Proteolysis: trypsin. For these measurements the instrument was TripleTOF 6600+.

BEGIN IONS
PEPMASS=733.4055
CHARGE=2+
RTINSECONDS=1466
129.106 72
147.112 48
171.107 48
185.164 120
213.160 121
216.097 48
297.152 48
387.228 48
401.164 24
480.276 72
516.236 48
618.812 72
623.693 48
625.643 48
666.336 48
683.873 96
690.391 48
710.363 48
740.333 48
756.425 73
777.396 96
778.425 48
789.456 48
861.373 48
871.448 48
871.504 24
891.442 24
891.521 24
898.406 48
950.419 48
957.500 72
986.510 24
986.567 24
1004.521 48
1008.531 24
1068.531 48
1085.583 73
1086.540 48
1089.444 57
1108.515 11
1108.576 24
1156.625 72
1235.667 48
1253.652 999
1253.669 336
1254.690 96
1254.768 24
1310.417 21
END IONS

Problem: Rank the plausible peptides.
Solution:
1. VLPAQSNYISFVK	almost certain

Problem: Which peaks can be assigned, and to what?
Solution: y11 = 1253.652 | b2 = 213.160 | a2 = 185.164 | y12++ = 683.873 | y6 = 756.425 | y4 = 480.276 | y11-NH3++ = 618.812 | y8 = 957.500 | y1 = 147.112 | int QS = 216.097 | int PAQ = 297.152 | y9-NH3 = 1068.531

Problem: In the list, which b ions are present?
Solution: b2.